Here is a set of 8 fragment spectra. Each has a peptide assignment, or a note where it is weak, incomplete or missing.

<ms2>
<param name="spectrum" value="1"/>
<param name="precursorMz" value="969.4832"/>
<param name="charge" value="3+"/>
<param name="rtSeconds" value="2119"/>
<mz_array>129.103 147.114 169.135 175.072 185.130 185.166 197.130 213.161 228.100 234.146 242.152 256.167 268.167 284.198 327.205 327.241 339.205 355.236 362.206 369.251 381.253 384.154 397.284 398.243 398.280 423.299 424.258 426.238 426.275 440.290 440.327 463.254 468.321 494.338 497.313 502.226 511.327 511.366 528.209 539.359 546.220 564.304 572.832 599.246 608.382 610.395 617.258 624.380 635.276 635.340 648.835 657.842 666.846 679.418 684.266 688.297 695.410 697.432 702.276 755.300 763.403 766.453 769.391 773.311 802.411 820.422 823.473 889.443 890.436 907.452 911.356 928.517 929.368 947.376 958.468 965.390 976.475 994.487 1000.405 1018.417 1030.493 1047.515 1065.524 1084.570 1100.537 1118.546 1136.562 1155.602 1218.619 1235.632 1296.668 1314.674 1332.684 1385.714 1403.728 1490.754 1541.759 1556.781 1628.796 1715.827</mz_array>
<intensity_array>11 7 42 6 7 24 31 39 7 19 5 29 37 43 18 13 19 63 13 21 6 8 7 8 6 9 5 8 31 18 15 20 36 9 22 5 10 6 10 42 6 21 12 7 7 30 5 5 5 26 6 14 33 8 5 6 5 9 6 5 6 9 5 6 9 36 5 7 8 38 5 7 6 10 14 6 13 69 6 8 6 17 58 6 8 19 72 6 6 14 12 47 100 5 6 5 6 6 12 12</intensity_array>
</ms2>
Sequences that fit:
#1 VLAALAASSGSSSASSS(-18.01)SAPVAASSGQATTQSK (0.40)
#2 VLAALAASSGSSSASS(-18.01)SSAPVAASSGQATTQSK (0.20)
#3 VLAALAASSGSSSAS(-18.01)SSSAPVAASSGQATTQSK (0.10)
#4 VLAALAASSGSS(-18.01)SASSSSAPVAASSGQATTQSK (0.05)
Peaks accounted for for the first candidate: 1332.684 y14+, 1136.562 y12+, 994.487 y10+, 355.236 b4+, 1065.524 y11+, 1314.674 y14-H2O+, 284.198 b3+, 169.135 internal-PV-CO, 539.359 b6+, 213.161 b2+, 907.452 y9+, 268.167 internal-APV, 468.321 b5+, 820.422 y8+, 666.846 y14++, 197.130 internal-PV, 610.395 b7+, 256.167 internal-LAA, 635.340 y6+, 185.166 a2+, 369.251 internal-LAAL, 564.304 y5+, 463.254 y4+, 339.205 internal-APVA, 234.146 y2+, 1118.546 y12-H2O+, 327.205 internal-AALA, 1047.515 y11-H2O+, 440.327 a5+, 657.842 y14-H2O++, 1235.632 y13+, 976.475 y10-H2O+, 362.206 y3+, 327.241 a4+, 1715.827 y19-H2O+, 1628.796 y18-H2O+, 129.103 y1-H2O+, 766.453 b9-H2O+, 802.411 y8-H2O+, 697.432 b8+, 679.418 b8-H2O+, 890.436 y9-NH3+, 426.238 internal-PVAAS, 889.443 y9-H2O+, 185.130 internal-LA, 228.100 internal-S(-18.01)SA, 928.517 b11+, 147.114 y1+, 1403.728 y15+, 511.366 a6+, 1084.570 b13-H2O+, 763.403 y7+, 1155.602 b14-H2O+, 1541.759 y17-H2O+, 175.072 internal-SS, 1490.754 y16+, 242.152 internal-VAA, 823.473 b10-H2O+, 1385.714 y15-H2O+

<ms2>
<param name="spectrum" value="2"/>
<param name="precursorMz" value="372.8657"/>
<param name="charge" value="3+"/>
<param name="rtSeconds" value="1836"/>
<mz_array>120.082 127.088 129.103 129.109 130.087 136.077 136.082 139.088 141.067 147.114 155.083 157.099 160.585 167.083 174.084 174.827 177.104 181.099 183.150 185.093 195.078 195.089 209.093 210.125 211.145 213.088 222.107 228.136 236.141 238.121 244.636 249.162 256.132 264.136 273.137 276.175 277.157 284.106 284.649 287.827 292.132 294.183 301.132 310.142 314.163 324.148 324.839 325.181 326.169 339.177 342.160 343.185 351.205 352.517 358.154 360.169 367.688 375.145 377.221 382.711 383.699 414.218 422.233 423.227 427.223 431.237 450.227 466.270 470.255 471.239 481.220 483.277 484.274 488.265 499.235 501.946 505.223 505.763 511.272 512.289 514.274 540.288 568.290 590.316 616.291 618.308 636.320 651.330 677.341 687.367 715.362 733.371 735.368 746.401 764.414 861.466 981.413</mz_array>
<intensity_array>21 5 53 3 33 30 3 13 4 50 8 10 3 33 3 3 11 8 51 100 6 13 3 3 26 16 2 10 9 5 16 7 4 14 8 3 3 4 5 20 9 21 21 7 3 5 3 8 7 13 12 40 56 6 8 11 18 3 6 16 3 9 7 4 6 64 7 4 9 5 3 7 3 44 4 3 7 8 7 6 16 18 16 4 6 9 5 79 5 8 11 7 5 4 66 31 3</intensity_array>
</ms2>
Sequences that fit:
#1 AT(-18.01)TPLYHGFK (0.55)
#2 ATT(-18.01)PLYHGFK (0.35)
Peaks accounted for for the first candidate: 185.093 internal-T(-18.01)T, 651.330 y5+, 764.414 y6+, 431.237 y7++, 351.205 y3+, 129.103 y1-H2O+, 183.150 internal-PL-CO, 147.114 y1+, 488.265 y4+, 167.083 internal-T(-18.01)T-H2O, 130.087 y1-NH3+, 861.466 y7+, 136.077 Y immonium, 211.145 internal-PL, 301.132 internal-YH, 294.183 y2+, 120.082 F immonium, 287.827 y7+++, 568.290 internal-PLYHG, 514.274 y9-H2O++, 244.636 y4++, 382.711 y6++, 195.089 internal-HG, 342.160 internal-HGF, 715.362 internal-PLYHGF, 157.099 internal-T(-18.01)T-CO, 228.136 a3+, 470.255 y4-H2O+, 414.218 internal-LYH, 358.154 internal-YHG, 273.137 internal-YH-CO, 155.083 b2+, 326.169 y5++, 511.272 internal-PLYH, 505.223 internal-YHGF, 238.121 b3-H2O+, 471.239 y4-NH3+, 127.088 a2+, 256.132 b3+, 466.270 b5+, 383.699 b7++, 276.175 y2-H2O+, 277.157 y2-NH3+

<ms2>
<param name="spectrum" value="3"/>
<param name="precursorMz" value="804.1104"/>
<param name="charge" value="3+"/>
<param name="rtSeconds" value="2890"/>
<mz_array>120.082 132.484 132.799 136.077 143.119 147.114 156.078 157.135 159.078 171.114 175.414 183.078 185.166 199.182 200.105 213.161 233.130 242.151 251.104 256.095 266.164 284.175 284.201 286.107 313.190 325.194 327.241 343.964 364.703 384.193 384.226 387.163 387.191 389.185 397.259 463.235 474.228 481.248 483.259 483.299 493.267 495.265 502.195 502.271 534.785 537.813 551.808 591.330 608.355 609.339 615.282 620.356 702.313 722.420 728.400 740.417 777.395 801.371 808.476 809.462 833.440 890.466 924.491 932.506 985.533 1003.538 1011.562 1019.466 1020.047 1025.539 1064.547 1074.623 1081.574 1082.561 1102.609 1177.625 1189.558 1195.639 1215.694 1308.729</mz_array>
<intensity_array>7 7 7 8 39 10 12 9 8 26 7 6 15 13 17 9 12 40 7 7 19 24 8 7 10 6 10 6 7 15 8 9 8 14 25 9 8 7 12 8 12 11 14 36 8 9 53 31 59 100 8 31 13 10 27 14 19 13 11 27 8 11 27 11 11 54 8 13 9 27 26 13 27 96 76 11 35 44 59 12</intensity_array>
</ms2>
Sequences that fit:
#1 GLAIQHPGTQVLIGTDSIPN(+0.98)LHK (0.95)
Peaks accounted for: 609.339 y5+, 1082.561 y10+, 1102.609 b11+, 1215.694 b12+, 608.355 b12++, 1003.538 b10+, 551.808 b11++, 1195.639 y11+, 242.151 b3+, 143.119 a2+, 502.271 b10++, 620.356 b6+, 924.491 y8+, 809.462 y7+, 1025.539 y9+, 171.114 b2+, 1064.547 y10-H2O+, 397.259 y3+, 284.175 y2+, 266.164 y2-H2O+, 384.193 internal-PGTQ, 185.166 internal-VL-CO, 483.259 internal-PGTQV, 493.267 b10-H2O++, 1308.729 y12+, 1177.625 y11-H2O+, 495.265 y4-NH3+, 985.533 b10-H2O+, 313.190 internal-AIQ, 722.420 y6+, 147.114 y1+, 1020.047 y19-NH3++, 213.161 internal-VL, 463.235 internal-PN(+0.98)LH, 483.299 b5+, 284.201 internal-LIG, 159.078 internal-GT, 387.191 internal-IGTD

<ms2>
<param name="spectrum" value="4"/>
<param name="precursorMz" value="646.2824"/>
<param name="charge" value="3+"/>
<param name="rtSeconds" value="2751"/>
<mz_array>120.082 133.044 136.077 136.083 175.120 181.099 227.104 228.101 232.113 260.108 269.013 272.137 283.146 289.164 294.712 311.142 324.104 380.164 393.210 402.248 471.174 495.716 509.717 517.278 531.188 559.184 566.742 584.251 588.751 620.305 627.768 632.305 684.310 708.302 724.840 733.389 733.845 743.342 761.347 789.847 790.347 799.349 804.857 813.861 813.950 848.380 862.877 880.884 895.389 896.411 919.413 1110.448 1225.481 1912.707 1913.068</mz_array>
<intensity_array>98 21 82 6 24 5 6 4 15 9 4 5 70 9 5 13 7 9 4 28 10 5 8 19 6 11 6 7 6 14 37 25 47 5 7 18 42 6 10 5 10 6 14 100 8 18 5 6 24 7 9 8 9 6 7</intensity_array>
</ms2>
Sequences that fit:
#1 FYC(+57.02)VLSPEASEDDLNR and a sodium ion in place of a proton (+21.982 Da), position not fixed by the fragments (0.90)
Peaks accounted for: 813.861 y14++, 120.082 F immonium, 136.077 Y immonium, 283.146 a2+, 684.310 y12++, 733.845 y13++, 627.768 y11++, 402.248 y3+, 632.305 y5+, 175.120 y1+, 895.389 y15++, 133.044 C(cam) immonium, 517.278 y4+, 848.380 y7+, 232.113 internal-C(+57.02)V-CO, 804.857 y14-H2O++, 311.142 b2+, 761.347 y6+, 471.174 b3+, 289.164 y2+, 919.413 y8+, 260.108 internal-C(+57.02)V, 584.251 y10++, 324.104 internal-YC(+57.02), 724.840 y13-H2O++, 743.342 y6-H2O+, 272.137 y2-NH3+

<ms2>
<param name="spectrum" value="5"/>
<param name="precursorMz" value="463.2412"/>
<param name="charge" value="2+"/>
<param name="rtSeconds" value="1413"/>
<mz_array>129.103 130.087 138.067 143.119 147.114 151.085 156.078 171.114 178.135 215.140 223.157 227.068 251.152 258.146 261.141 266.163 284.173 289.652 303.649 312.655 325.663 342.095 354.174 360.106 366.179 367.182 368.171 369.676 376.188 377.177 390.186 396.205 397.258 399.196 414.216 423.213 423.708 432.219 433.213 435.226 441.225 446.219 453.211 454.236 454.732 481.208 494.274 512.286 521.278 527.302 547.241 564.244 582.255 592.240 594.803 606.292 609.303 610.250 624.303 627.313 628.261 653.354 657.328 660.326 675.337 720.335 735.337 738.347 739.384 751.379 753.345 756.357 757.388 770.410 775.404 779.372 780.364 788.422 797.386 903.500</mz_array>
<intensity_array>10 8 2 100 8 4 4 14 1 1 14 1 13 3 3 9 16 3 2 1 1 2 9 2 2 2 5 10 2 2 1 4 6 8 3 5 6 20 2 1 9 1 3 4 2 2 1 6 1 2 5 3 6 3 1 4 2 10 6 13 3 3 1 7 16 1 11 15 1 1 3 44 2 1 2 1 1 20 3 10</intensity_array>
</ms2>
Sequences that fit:
#1 HLYLTEK with a sodium ion in place of a proton (+21.982 Da); the site is not settled (0.90)
Peaks accounted for: 788.422 y6+, 675.337 y5+, 223.157 a2+, 251.152 b2+, 129.103 y1-H2O+, 130.087 y1-NH3+, 147.114 y1+, 454.236 p-H2O++, 396.205 b3-H2O+, 414.216 b3+, 527.302 b4+, 454.732 p-NH3++, 751.379 a6+, 770.410 y6-H2O+, 779.372 b6+, 657.328 y5-H2O+

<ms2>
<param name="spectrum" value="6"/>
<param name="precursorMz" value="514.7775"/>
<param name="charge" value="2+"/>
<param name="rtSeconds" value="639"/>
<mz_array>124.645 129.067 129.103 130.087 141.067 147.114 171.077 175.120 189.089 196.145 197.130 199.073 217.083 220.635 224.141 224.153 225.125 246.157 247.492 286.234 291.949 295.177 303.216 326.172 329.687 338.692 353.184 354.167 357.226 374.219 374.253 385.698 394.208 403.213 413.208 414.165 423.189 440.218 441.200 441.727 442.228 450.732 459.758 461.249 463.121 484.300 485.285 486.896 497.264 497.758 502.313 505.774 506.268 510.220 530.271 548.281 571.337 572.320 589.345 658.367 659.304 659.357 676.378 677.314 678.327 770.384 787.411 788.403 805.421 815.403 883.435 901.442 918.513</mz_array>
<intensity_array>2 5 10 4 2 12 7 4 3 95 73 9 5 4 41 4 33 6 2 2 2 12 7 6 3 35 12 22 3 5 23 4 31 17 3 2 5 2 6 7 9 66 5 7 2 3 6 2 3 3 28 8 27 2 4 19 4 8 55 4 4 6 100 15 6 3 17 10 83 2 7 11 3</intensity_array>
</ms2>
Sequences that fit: no confident match

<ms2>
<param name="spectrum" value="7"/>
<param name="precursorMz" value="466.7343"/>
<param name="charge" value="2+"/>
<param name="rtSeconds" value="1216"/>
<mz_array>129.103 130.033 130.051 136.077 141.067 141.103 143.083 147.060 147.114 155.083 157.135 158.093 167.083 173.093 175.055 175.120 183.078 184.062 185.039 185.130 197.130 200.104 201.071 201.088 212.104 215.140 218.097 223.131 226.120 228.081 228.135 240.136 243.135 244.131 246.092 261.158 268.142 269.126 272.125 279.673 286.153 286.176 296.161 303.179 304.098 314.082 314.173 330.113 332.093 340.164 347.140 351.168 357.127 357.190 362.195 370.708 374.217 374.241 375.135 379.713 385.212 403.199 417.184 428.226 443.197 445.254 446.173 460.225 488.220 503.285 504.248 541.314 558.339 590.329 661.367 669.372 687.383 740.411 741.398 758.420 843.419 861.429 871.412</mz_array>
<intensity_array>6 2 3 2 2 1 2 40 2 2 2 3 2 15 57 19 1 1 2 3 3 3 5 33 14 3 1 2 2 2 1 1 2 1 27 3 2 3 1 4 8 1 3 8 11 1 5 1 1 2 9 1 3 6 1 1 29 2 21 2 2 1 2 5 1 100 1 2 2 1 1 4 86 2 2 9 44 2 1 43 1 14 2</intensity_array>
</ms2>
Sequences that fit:
#1 ACAEIAAQR (0.99)
Peaks accounted for: 445.254 y4+, 558.339 y5+, 175.055 b2+, 687.383 y6+, 758.420 y7+, 147.060 a2+, 201.088 internal-AE, 374.217 y3+, 246.092 b3+, 375.135 b4+, 175.120 y1+, 173.093 internal-AE-CO, 861.429 y8+, 304.098 internal-CAE, 669.372 y6-H2O+, 347.140 a4+, 286.153 y2-NH3+, 303.179 y2+, 357.190 y3-NH3+, 428.226 y4-NH3+, 314.173 internal-AEI, 279.673 y5++, 541.314 y5-NH3+, 185.130 internal-IA, 200.104 internal-AQ, 215.140 internal-EI-CO, 296.161 internal-AEI-H2O, 357.127 b4-H2O+, 158.093 y1-NH3+, 460.225 a5+, 417.184 internal-CAEI, 228.081 b3-H2O+, 740.411 y7-H2O+, 385.212 internal-AEIA, 223.131 y4++, 143.083 internal-AA, 379.713 y7++, 157.135 internal-IA-CO, 488.220 b5+, 243.135 internal-EI, 741.398 y7-NH3+, 370.708 y7-H2O++, 218.097 a3+, 843.419 y8-H2O+, 183.078 internal-AE-H2O

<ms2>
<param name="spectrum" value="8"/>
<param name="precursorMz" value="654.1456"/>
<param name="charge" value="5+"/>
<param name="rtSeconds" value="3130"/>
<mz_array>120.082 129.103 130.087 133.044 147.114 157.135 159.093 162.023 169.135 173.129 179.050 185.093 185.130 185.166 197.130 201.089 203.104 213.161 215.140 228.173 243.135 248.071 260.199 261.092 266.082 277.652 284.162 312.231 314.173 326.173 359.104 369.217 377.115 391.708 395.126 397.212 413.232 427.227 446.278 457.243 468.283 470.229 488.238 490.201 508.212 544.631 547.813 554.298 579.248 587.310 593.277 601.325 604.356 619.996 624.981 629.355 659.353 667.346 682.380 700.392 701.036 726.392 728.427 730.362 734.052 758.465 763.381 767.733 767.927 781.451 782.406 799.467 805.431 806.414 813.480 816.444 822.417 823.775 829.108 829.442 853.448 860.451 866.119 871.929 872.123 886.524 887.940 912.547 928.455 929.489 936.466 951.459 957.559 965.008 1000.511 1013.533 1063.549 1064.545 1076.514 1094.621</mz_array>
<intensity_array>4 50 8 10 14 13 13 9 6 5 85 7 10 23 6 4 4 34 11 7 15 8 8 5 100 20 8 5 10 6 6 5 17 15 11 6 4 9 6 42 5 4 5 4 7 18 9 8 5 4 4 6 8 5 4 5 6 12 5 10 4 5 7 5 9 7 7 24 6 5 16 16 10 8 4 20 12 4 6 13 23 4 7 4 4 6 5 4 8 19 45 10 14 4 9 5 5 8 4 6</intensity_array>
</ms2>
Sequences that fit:
#1 NKDVPVEALTTVKPYC(+57.02)N(+0.98)EIHAQAQLWLK (0.95)
Peaks accounted for: 129.103 y1-H2O+, 936.466 y15++, 457.243 b4+, 767.733 y19+++, 853.448 b8+, 277.652 b5++, 782.406 b7+, 391.708 b7++, 147.114 y1+, 957.559 y8+, 829.442 y21+++ M+1, 159.093 W immonium, 667.346 y16+++, 133.044 C(cam) immonium, 805.431 y20+++, 314.173 internal-EAL, 427.227 b8++, 547.813 y9++, 1000.511 y16++, 734.052 y18+++, 604.356 y10++, 554.298 b5+, 806.414 y13++, 260.199 y2+, 130.087 y1-NH3+, 758.465 y6+, 829.108 y21+++, 446.278 y3+, 397.212 internal-PVEA, 886.524 y7+, 1094.621 y9+, 326.173 internal-PVE, 726.392 y12++, 887.940 y14++, 872.123 y22+++

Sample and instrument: Proteins were subjected to digestion with trypsin. The peptide ions were fragmented by HCD; the mass spectrometer was Orbitrap Exploris 480.